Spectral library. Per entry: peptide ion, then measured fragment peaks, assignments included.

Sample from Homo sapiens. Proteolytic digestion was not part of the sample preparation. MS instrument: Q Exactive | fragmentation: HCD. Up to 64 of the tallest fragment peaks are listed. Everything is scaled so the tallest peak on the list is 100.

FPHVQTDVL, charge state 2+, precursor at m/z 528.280
110.071 12 immonium H
119.049 4
120.081 34 immonium F
129.102 9
132.102 88 y(1)
133.065 15
133.085 5
136.075 42
165.054 26
182.081 100
185.165 4
187.108 8
201.123 17
209.140 7
215.102 4
215.139 4
217.082 7
223.108 25
229.093 4
229.118 14
231.170 12 y(2)
235.119 6
237.135 13
251.102 12
262.119 5
269.113 95
299.171 3
300.130 11
305.161 4 b(5)++
347.183 6
376.161 6
382.187 8 b(3)
404.192 5 b(7)-H2O++
413.196 20 b(7)++
447.198 8
481.254 10 b(4)
487.193 5
488.177 4
490.229 5
511.211 4
558.228 8
559.207 6
563.255 4
576.239 12
581.267 32
587.245 5
604.272 15
609.316 6 b(5)
630.286 7
641.258 6
647.314 4
658.282 13
675.308 18
678.321 10 internal PHVQTD
710.361 4 b(6)
777.389 4
807.376 6 b(7)-H2O
808.372 8
825.388 65 b(7)
829.451 4
896.463 8 a(8)
897.466 9 a(8) isotope
924.455 18 b(8)
925.457 19 b(8) isotope
How sure: 99%

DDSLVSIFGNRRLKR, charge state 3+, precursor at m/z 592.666
171.101 10
173.128 8
175.097 7
175.119 20 y(1)
177.112 100
185.056 15
189.112 22
195.123 9
201.123 5
203.066 16 a(2)
207.123 5
215.128 17
221.138 20
231.061 28 b(2)
233.138 9
239.149 15
251.149 6
265.165 6
277.165 5
283.175 12
290.098 5 a(3)
295.175 8
300.082 21 b(3)-H2O
318.093 32 b(3)
327.201 5
339.201 5
385.171 5
413.166 13 b(4)-H2O
431.176 9 b(4)
486.972 4 y(12)+++
487.306 5 y(12)+++ isotope
489.290 8
515.306 4 y(8)-NH3++
515.982 36 y(13)+++
516.316 43 y(13)+++ isotope
523.820 5 y(8)++
533.316 5
545.827 5
554.324 18 y(14)+++
554.659 28 y(14)+++ isotope
577.342 66
580.361 5 y(9)++
586.663 13 parent-H2O+++
586.997 25 parent-NH3+++
594.366 5
595.362 5
614.873 4 y(10)-H2O++
615.365 25 y(10)-NH3++
623.878 46 y(10)++
643.397 5
652.402 7
664.407 4 y(11)-H2O++
664.900 26 y(11)-NH3++
673.412 48 y(11)++
673.913 52 y(11)++ isotope
721.442 7 y(12)-NH3++
729.954 15 y(12)++
730.455 17 y(12)++ isotope
764.958 10 y(13)-NH3++
765.459 12 y(13)-NH3++ isotope
773.470 20 y(13)++
773.971 24 y(13)++ isotope
801.441 11 b(14)++
801.942 15 b(14)++ isotope
How sure: 99%

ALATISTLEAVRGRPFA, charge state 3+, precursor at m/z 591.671
157.133 57 a(2)
173.092 4 internal AT
177.112 6
182.081 2
185.128 37 b(2)
187.144 4 internal TI-CO
197.128 2 internal TI-H2O
201.123 2 internal IS
205.107 4
211.144 1
215.139 2 internal TI
221.139 1
256.165 8 b(3)
268.165 4 internal LAT-H2O
286.176 2 internal LAT
312.191 1
334.175 2 y(3)
338.183 1
339.202 6 b(4)-H2O
357.213 4 b(4)
406.273 7
424.252 1
424.284 36
437.256 4 y(8)++
452.287 2 b(5)-H2O
469.342 1
500.615 2
501.778 2 y(9)++
509.763 2
524.294 4
547.296 1 y(5)
547.333 1
558.319 3 y(10)++
561.989 1
562.324 1
573.336 8
575.326 2
608.843 9 y(11)++
616.839 2
628.358 3
634.348 1
643.354 1 y(12)-H2O++
643.853 1 y(12)-H2O++ isotope
651.383 2
652.359 59 y(12)++
686.374 1 y(6)-NH3
708.901 36 y(13)++
723.905 2
737.411 2
750.419 3 y(14)-H2O++
759.425 52 y(14)++
764.418 2
772.930 1
785.441 1 y(7)-NH3
785.938 14 y(15)-H2O++
794.867 1
794.943 100 y(15)++
851.486 2 y(16)++
856.477 2 y(8)-NH3
921.467 1
985.521 3 y(9)-NH3
1018.523 1
1098.602 1 y(10)-NH3
1286.686 2 y(12)-NH3
How sure: 99%

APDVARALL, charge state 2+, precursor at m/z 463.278
110.071 6
120.081 24
129.102 6
132.102 20 y(1)
133.086 4
136.075 7
141.102 40 a(2)
169.097 20 b(2)
172.133 6
183.149 4
185.092 10 internal PD-CO
187.108 4
198.033 5
211.144 5
213.087 29 internal PD
254.608 4
260.047 8
261.041 5
278.045 4
284.124 12 b(3)
289.622 4
301.070 6
302.045 5
305.669 6 b(6)++
311.630 12
312.156 4 internal PDV
317.066 7
319.117 6
334.145 4
341.187 5 b(7)++
347.148 8
348.213 13
353.651 13
355.197 4
360.029 13
362.211 18
366.660 7
375.166 4
375.665 9
376.158 4
383.732 11
386.081 6
388.671 5
397.679 8
401.711 8
410.687 4
414.227 6
427.758 93 y(8)++
428.091 13
430.089 10
472.321 5 y(4)
515.766 7
543.360 33 y(5)
564.292 5
572.308 11
610.330 5 b(6)
620.836 13
642.429 44 y(6)
680.266 4
681.369 4 b(7)
723.414 5
757.456 100 y(7)
794.451 5 b(8)
854.509 12 y(8)
How sure: 99%